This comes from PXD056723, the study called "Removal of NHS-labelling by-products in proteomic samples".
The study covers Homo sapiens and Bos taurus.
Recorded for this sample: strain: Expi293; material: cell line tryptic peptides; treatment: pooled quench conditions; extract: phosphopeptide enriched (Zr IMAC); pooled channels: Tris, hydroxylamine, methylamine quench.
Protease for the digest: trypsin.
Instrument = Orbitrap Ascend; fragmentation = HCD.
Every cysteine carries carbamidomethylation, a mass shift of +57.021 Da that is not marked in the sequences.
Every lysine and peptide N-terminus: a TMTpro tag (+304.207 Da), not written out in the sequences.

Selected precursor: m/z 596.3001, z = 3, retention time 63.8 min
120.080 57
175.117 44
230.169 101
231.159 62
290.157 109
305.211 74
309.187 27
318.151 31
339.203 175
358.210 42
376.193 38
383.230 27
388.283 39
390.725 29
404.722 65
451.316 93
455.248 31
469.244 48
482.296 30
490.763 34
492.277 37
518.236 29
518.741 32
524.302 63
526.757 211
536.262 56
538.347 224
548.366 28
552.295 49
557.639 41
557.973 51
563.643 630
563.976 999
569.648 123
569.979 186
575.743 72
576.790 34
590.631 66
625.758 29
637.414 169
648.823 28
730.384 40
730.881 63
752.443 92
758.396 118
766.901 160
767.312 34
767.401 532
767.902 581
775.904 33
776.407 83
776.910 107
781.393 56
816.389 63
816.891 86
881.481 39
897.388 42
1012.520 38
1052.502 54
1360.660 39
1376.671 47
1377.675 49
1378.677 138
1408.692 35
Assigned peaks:
* 451.316 = y1+ +K
* 538.347 = y2+ +S
* 637.414 = y3+ +V
* 752.443 = y4+ +D
* 881.481 = y5+ +E
* 1012.520 = y6+ +M
* 231.159 = b1++ +R
* 518.236 = b5++
* 575.743 = b6++ +D
* 339.203 = b3-H3PO4++
* 404.722 = b4-H3PO4++
* 469.244 = b5-H3PO4++
* 1052.502 = b6-H3PO4+
* 526.757 = b6-H3PO4++
* 563.643 = parent-H3PO4+++
* 590.631 = parent-NH3+++
* 120.080 = immonium F
* 305.211 = whole tag
* 518.741 = b5++ M+1
* 563.976 = parent-H3PO4+++ M+1
Match: RFS[+79.9663]MEDVSK
Estimated confidence: almost certain, 99%
Formula: C62[13C]14H126N15[15N]4O25PS
Precursor error: -11.0 ppm
Explained intensity: 47%
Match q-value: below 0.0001
Source protein: Cyclin-dependent kinase 18 (CDK18, Q07002)